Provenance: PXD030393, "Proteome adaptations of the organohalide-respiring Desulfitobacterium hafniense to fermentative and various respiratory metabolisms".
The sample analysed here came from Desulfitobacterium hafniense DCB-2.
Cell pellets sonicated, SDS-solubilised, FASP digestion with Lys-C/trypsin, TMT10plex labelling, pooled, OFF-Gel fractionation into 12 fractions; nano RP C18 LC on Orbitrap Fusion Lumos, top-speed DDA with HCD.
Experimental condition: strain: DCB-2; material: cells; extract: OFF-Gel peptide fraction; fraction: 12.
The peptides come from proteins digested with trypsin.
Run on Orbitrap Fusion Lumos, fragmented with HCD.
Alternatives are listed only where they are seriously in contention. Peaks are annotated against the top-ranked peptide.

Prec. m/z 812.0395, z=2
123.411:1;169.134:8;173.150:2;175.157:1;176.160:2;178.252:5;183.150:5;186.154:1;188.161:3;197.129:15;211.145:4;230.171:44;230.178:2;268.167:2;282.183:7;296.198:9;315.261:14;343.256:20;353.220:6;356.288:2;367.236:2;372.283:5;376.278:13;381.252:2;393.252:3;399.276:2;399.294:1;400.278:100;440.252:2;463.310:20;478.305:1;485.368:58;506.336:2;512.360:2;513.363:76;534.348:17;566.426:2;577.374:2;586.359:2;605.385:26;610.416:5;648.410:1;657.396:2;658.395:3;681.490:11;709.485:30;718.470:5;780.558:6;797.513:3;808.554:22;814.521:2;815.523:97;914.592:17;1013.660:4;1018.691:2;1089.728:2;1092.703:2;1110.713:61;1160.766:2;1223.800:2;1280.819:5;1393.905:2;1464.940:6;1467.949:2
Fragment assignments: y1 = 376.278, y2 = 463.310, y3 = 534.348, y4 = 605.385, y5 = 718.470, y6 = 815.523, y7 = 914.592, y8 = 1013.660, y9 = 1110.713, y10 = 1223.800, y11 = 1280.819, b1 = 343.256, b2 = 400.278, b3 = 513.363, b4 = 610.416, b5 = 709.485, b6 = 808.554, b8 = 1018.691, b9 = 1089.728, b10 = 1160.766, y6-H2O = 797.513, y9-H2O = 1092.703, a1 = 315.261, a2 = 372.283, a3 = 485.368, a5 = 681.490, a6 = 780.558, internal-PV-CO = 169.134, internal-IP-CO = 183.150, internal-PV = 197.129, internal-IP = 211.145, internal-GIP = 268.167, internal-PIA = 282.183, internal-PVV = 296.198, internal-PIAA = 353.220, internal-GIPV = 367.236, internal-VPIA = 381.252, internal-PVVP = 393.252, internal-PIAAS = 440.252, internal-PVVPI = 506.336, internal-PVVPIA = 577.374, tag ion = 230.171
Proposed peptide: [TMT6plex]-LGIPVVPIAASK[TMT6plex]
Probability: 0.99
PTMs: a TMT 6/10/11-plex tag on the N-terminus and a TMT 6/10/11-plex tag on K12
Precursor mass error: +6.6 ppm
Matched intensity: 94%
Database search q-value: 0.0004
Species: Desulfitobacterium hafniense
Measured neutral mass: 1622.064 Da